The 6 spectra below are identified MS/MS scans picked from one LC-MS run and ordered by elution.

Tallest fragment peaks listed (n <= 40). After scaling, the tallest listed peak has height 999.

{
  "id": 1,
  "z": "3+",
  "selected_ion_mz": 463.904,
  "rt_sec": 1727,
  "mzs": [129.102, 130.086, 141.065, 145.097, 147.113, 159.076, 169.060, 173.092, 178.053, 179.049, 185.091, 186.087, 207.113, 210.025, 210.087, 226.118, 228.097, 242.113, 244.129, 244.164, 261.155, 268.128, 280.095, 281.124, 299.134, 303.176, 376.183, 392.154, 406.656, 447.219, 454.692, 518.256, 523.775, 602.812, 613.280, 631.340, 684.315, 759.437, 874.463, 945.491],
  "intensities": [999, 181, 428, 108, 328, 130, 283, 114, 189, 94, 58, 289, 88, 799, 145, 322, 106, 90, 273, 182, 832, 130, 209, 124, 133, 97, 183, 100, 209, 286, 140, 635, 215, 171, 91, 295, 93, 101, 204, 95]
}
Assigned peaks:
| m/z | ion |
|---|---|
| 147.113 | y1 |
| 261.155 | y2 |
| 376.183 | y3 |
| 447.219 | y4 |
| 518.256 | y5 |
| 631.340 | y6 |
| 759.437 | y7 |
| 874.463 | y8 |
| 945.491 | y9 |
| 523.775 | y10²⁺ |
| 602.812 | y12²⁺ |
| 186.087 | b2 |
| 129.102 | y1-H2O |
| 130.086 | y1-NH3 |
| 244.129 | y2-NH3 |
| 169.060 | b2-NH3 |
| 141.065 | int(GT-H2O) |
| 145.097 | int(TA-CO) |
| 159.076 | int(GT) |
| 173.092 | int(TA) |
Candidate sequences:
1) ANGTTADKIAADNK (almost certain)
Monoisotopic mass: 1388.6896 Da
Matched intensity: 64%
Bond coverage: 11 of 13

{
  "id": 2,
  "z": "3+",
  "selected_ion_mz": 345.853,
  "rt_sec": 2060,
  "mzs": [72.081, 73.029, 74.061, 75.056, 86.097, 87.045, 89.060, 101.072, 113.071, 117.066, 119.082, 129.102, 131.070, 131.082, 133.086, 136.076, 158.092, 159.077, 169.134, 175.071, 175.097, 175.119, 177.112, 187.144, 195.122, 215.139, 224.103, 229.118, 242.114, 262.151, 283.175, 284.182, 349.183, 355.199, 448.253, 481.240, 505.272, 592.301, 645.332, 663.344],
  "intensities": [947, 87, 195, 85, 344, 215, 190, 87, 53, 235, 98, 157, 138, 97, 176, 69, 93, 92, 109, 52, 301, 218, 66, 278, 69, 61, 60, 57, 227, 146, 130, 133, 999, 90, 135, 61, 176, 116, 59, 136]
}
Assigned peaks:
| m/z | ion |
|---|---|
| 175.119 | y1 |
| 262.151 | y2 |
| 349.183 | y3 |
| 175.097 | y3²⁺ |
| 448.253 | y4 |
| 505.272 | y5 |
| 592.301 | y6 |
| 663.344 | y7 |
| 159.077 | b2 |
| 158.092 | y1-NH3 |
| 645.332 | y7-H2O |
| 242.114 | b3-H2O |
| 355.199 | b4-H2O |
| 131.082 | a2 |
| 175.071 | int(SS) |
| 187.144 | int(TL-CO) |
| 215.139 | int(TL) |
| 72.081 | immonium V |
| 74.061 | immonium T |
| 86.097 | immonium L/I |
Candidate sequences:
1) ASTLASGVSSR (almost certain)
Monoisotopic mass: 1034.5356 Da
Matched intensity: 68%
Bond coverage: 8 of 10

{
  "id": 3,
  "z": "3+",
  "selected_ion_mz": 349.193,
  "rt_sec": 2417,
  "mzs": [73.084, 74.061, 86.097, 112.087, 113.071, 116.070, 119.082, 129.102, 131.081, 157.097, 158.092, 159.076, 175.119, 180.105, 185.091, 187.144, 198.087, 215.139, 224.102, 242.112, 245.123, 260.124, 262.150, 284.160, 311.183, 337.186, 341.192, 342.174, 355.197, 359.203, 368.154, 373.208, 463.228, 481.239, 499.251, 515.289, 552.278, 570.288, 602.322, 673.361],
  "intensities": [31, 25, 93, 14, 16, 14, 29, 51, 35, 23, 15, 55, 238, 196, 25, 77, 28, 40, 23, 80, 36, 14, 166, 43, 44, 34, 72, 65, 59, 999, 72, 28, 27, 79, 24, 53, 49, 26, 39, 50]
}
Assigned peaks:
| m/z | ion |
|---|---|
| 175.119 | y1 |
| 262.150 | y2 |
| 359.203 | y3 |
| 180.105 | y3²⁺ |
| 515.289 | y5 |
| 602.322 | y6 |
| 673.361 | y7 |
| 337.186 | y7²⁺ |
| 159.076 | b2 |
| 260.124 | b3 |
| 373.208 | b4 |
| 158.092 | y1-NH3 |
| 245.123 | y2-NH3 |
| 341.192 | y3-H2O |
| 342.174 | y3-NH3 |
| 242.112 | b3-H2O |
| 355.197 | b4-H2O |
| 570.288 | b7-H2O |
| 131.081 | a2 |
| 129.102 | int(GV-CO) |
| 157.097 | int(GV) |
| 185.091 | int(PS) |
| 187.144 | int(TL-CO) |
| 215.139 | int(TL) |
| 284.160 | int(VPS) |
| 74.061 | immonium T |
| 86.097 | immonium L/I |
| 112.087 | immonium R-NH3 |
Candidate sequences:
1) ASTLASGVPSR (almost certain)
Monoisotopic mass: 1044.5564 Da
Matched intensity: 86%
Bond coverage: 8 of 10

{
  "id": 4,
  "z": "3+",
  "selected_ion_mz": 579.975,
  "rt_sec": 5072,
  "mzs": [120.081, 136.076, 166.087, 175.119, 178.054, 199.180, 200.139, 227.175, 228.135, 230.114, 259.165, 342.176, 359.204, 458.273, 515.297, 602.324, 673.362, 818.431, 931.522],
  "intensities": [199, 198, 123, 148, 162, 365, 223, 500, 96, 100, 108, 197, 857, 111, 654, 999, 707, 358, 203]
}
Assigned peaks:
| m/z | ion |
|---|---|
| 175.119 | y1 |
| 359.204 | y3 |
| 458.273 | y4 |
| 515.297 | y5 |
| 602.324 | y6 |
| 227.175 | b2 |
| 342.176 | y3-NH3 |
| 199.180 | a2 |
| 200.139 | int(KA) |
| 136.076 | immonium Y |
Candidate sequences:
1) LLMYKASSLESGVPSR (highly likely)
Monoisotopic mass: 1736.9131 Da
Matched intensity: 67%
Bond coverage: 6 of 15

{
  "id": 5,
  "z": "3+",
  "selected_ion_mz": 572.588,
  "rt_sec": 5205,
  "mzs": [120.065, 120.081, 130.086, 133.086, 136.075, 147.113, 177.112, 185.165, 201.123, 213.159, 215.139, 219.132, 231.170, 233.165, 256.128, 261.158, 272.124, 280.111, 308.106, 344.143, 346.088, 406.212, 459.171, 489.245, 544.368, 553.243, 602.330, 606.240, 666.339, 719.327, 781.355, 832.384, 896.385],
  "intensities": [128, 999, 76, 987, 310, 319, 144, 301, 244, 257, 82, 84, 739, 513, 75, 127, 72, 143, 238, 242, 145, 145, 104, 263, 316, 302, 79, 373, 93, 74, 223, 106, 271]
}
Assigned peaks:
| m/z | ion |
|---|---|
| 147.113 | y1 |
| 406.212 | y3 |
| 553.243 | y4 |
| 666.339 | y5 |
| 781.355 | y6 |
| 896.385 | y7 |
| 261.158 | b2 |
| 606.240 | b5 |
| 719.327 | b6 |
| 130.086 | y1-NH3 |
| 489.245 | y4-CH4SO |
| 602.330 | y5-CH4SO |
| 832.384 | y7-CH4SO |
| 233.165 | a2 |
| 215.139 | int(LT) |
| 344.143 | int(LDD) |
| 346.088 | int(DDD) |
| 459.171 | int(LDDD) |
| 120.081 | immonium F |
Candidate sequences:
1) FLDDDLTDDIM(ox)C(cam)VK (almost certain)
Monoisotopic mass: 1714.7430 Da
Matched intensity: 53%
Bond coverage: 9 of 13

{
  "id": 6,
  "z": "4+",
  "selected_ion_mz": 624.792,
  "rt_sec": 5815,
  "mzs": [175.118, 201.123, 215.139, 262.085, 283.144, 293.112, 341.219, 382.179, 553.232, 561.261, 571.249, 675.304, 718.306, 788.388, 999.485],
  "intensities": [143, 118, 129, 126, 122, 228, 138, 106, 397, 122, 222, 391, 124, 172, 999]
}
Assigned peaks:
| m/z | ion |
|---|---|
| 175.118 | y1 |
| 561.261 | y4 |
| 675.304 | y5 |
| 788.388 | y6 |
| 999.485 | y8 |
| 571.249 | b5 |
| 553.232 | b5-H2O |
| 262.085 | int(NM(ox)) |
| 293.112 | int(YE) |
| 341.219 | int(ILN) |
Candidate sequences:
1) EQQNAFYEILNM(ox)PNLNEEQR (highly likely)
Monoisotopic mass: 2495.1387 Da
Matched intensity: 83%
Bond coverage: 6 of 19

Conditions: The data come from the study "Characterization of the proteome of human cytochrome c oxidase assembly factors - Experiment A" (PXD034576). Taxonomy: Homo sapiens. Affinity purification of the copper chaperones COX11, COX19 and PET191 from HEK293T cells, followed by LC-MS/MS, to identify their interacting proteins in cytochrome c oxidase assembly. A rabbit IgG immunoprecipitation serves as the negative control. Conditions of this sample: strain: HEK293T; material: cultured kidney cells. Peptides were generated by digestion with trypsin. The experiment used LTQ Orbitrap as its mass spectrometer.